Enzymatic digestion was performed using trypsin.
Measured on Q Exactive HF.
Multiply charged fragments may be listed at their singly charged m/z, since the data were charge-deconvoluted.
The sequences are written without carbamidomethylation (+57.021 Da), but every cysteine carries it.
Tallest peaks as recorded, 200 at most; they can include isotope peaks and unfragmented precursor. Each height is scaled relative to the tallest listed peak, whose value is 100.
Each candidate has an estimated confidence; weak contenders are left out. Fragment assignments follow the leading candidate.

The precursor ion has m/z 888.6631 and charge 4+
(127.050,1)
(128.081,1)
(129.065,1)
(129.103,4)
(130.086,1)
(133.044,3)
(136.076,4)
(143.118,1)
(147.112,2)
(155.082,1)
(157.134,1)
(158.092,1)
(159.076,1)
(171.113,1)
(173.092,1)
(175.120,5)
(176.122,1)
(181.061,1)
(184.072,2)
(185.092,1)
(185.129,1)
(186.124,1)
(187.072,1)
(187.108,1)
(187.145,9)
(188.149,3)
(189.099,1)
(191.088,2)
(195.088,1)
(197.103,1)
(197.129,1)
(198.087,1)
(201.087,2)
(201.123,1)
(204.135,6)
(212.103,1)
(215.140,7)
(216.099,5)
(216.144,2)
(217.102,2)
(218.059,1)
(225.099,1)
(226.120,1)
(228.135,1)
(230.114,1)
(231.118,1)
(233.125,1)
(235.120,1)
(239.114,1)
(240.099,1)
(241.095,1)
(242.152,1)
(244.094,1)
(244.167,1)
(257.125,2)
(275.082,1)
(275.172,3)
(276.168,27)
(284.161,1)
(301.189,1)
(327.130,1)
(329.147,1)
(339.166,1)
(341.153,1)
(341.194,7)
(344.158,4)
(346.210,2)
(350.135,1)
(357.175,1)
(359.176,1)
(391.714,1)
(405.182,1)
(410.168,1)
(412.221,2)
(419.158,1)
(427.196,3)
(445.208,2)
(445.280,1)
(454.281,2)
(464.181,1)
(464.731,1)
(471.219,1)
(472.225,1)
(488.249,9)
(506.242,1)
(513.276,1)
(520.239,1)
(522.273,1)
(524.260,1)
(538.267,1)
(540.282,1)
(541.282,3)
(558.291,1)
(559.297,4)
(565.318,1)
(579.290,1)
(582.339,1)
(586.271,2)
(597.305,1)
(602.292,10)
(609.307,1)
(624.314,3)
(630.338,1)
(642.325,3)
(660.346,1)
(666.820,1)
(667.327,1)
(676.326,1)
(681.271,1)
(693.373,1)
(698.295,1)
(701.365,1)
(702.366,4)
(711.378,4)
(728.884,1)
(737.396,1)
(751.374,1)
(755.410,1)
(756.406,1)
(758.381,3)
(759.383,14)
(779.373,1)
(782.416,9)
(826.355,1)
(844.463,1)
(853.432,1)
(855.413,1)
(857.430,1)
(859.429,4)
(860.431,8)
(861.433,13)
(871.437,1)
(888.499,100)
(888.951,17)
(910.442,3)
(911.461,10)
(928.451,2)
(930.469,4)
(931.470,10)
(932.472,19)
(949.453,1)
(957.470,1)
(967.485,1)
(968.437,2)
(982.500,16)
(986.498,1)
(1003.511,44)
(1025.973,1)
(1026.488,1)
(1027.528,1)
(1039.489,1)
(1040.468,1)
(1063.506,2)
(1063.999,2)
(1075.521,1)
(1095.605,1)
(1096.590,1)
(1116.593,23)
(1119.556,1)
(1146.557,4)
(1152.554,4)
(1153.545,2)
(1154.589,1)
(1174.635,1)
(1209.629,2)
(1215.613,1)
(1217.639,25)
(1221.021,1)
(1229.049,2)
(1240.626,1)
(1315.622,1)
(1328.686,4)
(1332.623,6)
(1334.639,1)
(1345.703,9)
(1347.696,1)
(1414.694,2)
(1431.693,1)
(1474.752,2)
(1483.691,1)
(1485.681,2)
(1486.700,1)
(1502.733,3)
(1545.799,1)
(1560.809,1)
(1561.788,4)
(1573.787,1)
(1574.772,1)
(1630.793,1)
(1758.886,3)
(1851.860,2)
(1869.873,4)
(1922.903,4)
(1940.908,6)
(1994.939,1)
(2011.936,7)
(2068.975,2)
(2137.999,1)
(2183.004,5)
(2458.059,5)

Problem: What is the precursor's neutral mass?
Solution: First m/z − 1.00728, then × 4: 3550.623 Da.

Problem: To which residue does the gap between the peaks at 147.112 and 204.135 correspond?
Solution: Delta = 57.023; match: glycine (G) (residue mass 57.021).

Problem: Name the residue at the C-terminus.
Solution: It is lysine (K).

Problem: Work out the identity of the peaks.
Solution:
y1: 147.112
y2: 204.135
y3: 341.194
y4: 454.281
y5: 582.339
y6: 711.378
y7: 782.416
y7++: 391.714
y8: 911.461
y9: 982.500
y10: 1095.605
y12: 1209.629
y15: 1483.691
y22++: 1025.973
y23: 2137.999
b3: 350.135
b4: 464.181
b6: 698.295
b7: 826.355
b9: 968.437
b10++: 520.239
b11: 1152.554
b12: 1315.622
b13: 1414.694
b14++: 751.374
b18: 1869.873
b19: 1940.908
b20: 2011.936
b21: 2068.975
b22++: 1063.506
b23: 2183.004
b26++: 1229.049
b31++: 1485.681
y1-H2O: 129.103
y1-NH3: 130.086
y2-H2O: 186.124
y2-NH3: 187.108
y5-NH3: 565.318
y6-H2O: 693.373
y13-H2O++: 676.326
b6-NH3: 681.271
b18-H2O: 1851.860
b19-H2O: 1922.903
b20-NH3: 1994.939
b21-NH3++: 1026.488
int. GSA-H2O: 198.087
int. SAA-H2O: 212.103
int. GSA: 216.099
int. GGL: 228.135
int. SAA: 230.114
int. GLA: 242.152
int. AAGG: 257.125
int. GGC: 275.082
int. AEQ: 329.147
immonium C(cam): 133.044
immonium Y: 136.076
int. GSA M+1: 217.102
int. SAA M+1: 231.118
b22++ M+1: 1063.999

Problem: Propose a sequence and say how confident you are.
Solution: YGENPHQAAALYVSHSGSAAGGGCGGLAEAEQLHGK (near certain)

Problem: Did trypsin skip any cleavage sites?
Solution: None were missed.

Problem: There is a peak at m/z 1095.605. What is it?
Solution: The peak at m/z 1095.605 comes from y10, that is, the last 10 residues (LAEAEQLHGK), charge 1+.

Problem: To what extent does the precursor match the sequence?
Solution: m/z (calc) = 888.6644; error = -1.4 ppm.

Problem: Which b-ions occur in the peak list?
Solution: b3, b4, b6, b7, b9, b10, b11, b12, b13, b14, b18, b19, b20, b21, b22, b23, b26 and b31.